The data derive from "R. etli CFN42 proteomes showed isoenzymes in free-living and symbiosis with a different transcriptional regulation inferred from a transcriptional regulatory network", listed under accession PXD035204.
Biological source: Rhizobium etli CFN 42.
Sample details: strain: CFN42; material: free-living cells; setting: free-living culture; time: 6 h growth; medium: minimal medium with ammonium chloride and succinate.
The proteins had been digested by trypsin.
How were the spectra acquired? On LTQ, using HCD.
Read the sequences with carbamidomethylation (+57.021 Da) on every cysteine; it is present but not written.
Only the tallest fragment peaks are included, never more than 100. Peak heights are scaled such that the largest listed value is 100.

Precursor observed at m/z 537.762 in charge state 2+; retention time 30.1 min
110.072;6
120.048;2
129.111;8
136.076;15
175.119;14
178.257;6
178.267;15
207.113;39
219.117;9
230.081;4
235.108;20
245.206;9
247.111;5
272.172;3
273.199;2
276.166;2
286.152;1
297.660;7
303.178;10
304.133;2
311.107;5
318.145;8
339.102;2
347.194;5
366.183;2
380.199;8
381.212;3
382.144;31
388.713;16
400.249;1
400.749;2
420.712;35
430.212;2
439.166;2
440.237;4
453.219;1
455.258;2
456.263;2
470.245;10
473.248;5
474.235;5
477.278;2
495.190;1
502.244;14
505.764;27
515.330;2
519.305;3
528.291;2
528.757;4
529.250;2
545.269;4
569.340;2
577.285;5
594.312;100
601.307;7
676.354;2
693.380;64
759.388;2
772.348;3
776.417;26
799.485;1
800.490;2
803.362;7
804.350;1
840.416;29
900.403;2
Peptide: AYM[Oxidation]VGPHQR
Conf.: 0.99
Runners-up: none close
PTMs: oxidation on M3 | Matched intensity: 82% | Bond coverage: 7 of 8 | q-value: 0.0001 | Protein: Methyltransferase protein (RHE_CH02423, Q2K7I5) | Position in protein: 218-226 | Taxon: Rhizobium etli | Measured neutral mass: 1073.509 Da | Order not fixed by the main ion series: G5-P6
Interpreted peaks: y1 = 175.119 | y2 = 303.178 | y3 = 440.237 | y5 = 594.312 | y5++ = 297.660 | y6 = 693.380 | y6++ = 347.194 | y7 = 840.416 | y7++ = 420.712 | y8++ = 502.244 | b2 = 235.108 | b3 = 382.144 | b7 = 772.348 | b8 = 900.403 | y2-NH3 = 286.152 | y5-NH3 = 577.285 | y6-NH3 = 676.354 | y7-CH4SO = 776.417 | y7-CH4SO++ = 388.713 | y8-CH4SO++ = 470.245 | b3-CH4SO = 318.145 | b5-CH4SO = 474.235 | a2 = 207.113 | parent-CH4SO++ = 505.764 | parent-H2O++ = 528.757 | parent-NH3++ = 529.250 | internal-M[Oxidation]V-CO = 219.117 | internal-M[Oxidation]V = 247.111 | internal-M[Oxidation]VG = 304.133 | internal-YM[Oxidation] = 311.107 | H immonium = 110.072 | Y immonium = 136.076